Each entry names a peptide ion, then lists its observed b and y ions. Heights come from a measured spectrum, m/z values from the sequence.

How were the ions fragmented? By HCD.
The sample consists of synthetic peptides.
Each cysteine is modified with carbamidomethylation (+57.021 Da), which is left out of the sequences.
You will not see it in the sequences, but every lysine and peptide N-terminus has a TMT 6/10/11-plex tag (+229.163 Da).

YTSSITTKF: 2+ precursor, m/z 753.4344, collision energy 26
393.234	36	b1
494.281	18	b2
523.344	14	y2
581.313	13	b3
624.392	13	y3
668.345	16	b4
670.895	100	b8²⁺
725.440	38	y4
781.429	28	b5
838.524	14	y5
882.477	15	b6
925.556	19	y6
983.525	10	b7
1012.588	29	y7
1113.635	50	y8

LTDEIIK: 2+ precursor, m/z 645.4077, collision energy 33
343.254	79	b1
376.276	98	y1
444.302	21	b2
489.360	47	y2
559.329	100	b3
602.444	27	y3
688.371	41	b4
731.486	56	y4
801.456	31	b5
846.513	12	y5
914.540	20	b6
947.561	30	y6

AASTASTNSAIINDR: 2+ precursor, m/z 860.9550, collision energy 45
175.119	100	y1
290.146	13	y2
301.207	63	b1
372.244	37	b2
404.189	10	y3
459.276	30	b3
517.273	12	y4
560.324	35	b4
630.357	7	y5
631.361	37	b5
701.394	8	y6
718.393	25	b6
788.426	6	y7
819.441	9	b7
902.469	5	y8
933.484	11	b8
1003.517	5	y9
1020.516	10	b9
1090.549	3	y10
1091.553	5	b10
1161.586	3	y11
1262.634	2	y12
1349.666	2	y13
1420.703	2	y14

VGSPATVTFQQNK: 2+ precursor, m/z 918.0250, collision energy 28
329.239	56	b1
376.276	26	y1
386.260	26	b2
473.292	100	b3
490.319	22	y2
618.377	19	y3
641.382	17	b5
681.883	9	y10²⁺
742.430	30	b6
746.436	22	y4
841.498	31	b7
893.504	17	y5
942.546	19	b8
994.552	43	y6
1089.614	11	b9
1093.620	13	y7
1194.668	17	y8
1217.673	11	b10
1345.731	13	b11
1362.758	56	y10
1449.790	7	y11
1506.811	35	y12

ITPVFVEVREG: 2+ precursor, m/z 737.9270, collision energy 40
205.082	3	y2
343.254	88	b1
361.183	16	y3
444.302	63	b2
460.251	100	y4
589.294	8	y5
635.890	10	b9²⁺
640.423	52	b4
688.362	9	y6
700.411	3	b10²⁺
787.492	56	b5
835.431	18	y7
886.560	15	b6
934.499	5	y8
1015.603	22	b7
1031.552	58	y9
1114.671	4	b8
1132.600	30	y10

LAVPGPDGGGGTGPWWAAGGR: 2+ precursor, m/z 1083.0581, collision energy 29
175.119	3	y1
289.162	3	y3
343.254	21	b1
360.199	4	y4
414.291	69	b2
431.236	5	y5
513.360	100	b3
610.413	1	b4
617.315	3	y6
667.434	5	b5
749.845	5	y16²⁺
778.355	2	y17²⁺
803.395	1	y7
826.882	21	y18²⁺
876.416	4	y19²⁺
879.514	15	b7
900.448	3	y8
936.535	1	b8
957.469	4	y9
1050.578	18	b10
1058.517	2	y10
1115.538	2	y11
1172.560	2	y12
1208.647	2	b12
1229.581	3	y13
1265.669	2	b13
1286.603	47	y14
1401.629	3	y15
1498.682	4	y16
1555.704	7	y17
1652.756	88	y18
1734.880	2	b16
1751.825	6	y19
1822.862	7	y20

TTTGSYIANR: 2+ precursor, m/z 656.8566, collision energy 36
175.119	64	y1
289.162	8	y2
331.218	32	b1
360.199	12	y3
432.266	16	b2
473.283	8	y4
533.313	11	b3
590.335	12	b4
636.346	8	y5
677.367	53	b5
723.378	7	y6
780.400	27	y7
840.430	100	b6
881.448	29	y8
953.514	46	b7
982.495	54	y9
1024.551	29	b8
1138.594	28	b9

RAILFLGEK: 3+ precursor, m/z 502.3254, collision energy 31
193.639	2	b1²⁺
229.158	3	b2²⁺
285.700	5	b3²⁺
338.216	5	y4²⁺
342.242	15	b4²⁺
376.276	22	y1
415.776	49	b5²⁺
472.318	47	b6²⁺
500.829	15	b7²⁺
505.318	16	y2
562.340	100	y3
565.350	12	b8²⁺
570.393	3	b3
675.424	56	y4
683.477	11	b4
822.492	12	y5
830.545	22	b5
935.576	2	y6
943.629	4	b6
1000.651	2	b7
1048.660	1	y7
1129.693	2	b8

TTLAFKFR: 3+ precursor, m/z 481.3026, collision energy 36
175.119	67	y1
322.187	10	y2
331.218	19	b1
340.226	3	y3²⁺
413.760	6	y4²⁺
432.266	63	b2
449.279	12	y5²⁺
505.821	14	y6²⁺
545.350	62	b3
556.345	41	y7²⁺
560.860	100	b6²⁺
616.387	74	b4
634.394	47	b7²⁺
679.445	5	y3
763.455	21	b5
826.514	17	y4
897.551	22	y5
1010.635	12	y6
1111.682	18	y7

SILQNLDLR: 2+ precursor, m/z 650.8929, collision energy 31
175.119	10	y1
288.203	100	y2
317.202	6	b1
430.286	8	b2
543.370	8	b3
630.357	2	y5
671.429	7	b4
758.416	2	y6
785.472	5	b5
871.500	3	y7
898.556	3	b6
984.584	2	y8
1013.583	42	b7
1126.667	2	b8

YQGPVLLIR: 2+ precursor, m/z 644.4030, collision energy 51
175.119	67	y1
288.203	8	y2
384.261	5	y7²⁺
393.234	44	b1
401.287	5	y3
514.371	4	y4
521.292	48	b2
578.314	100	b3
675.366	11	b4
710.492	2	y6
767.514	3	y7
774.435	22	b5
887.519	3	b6
895.572	1	y8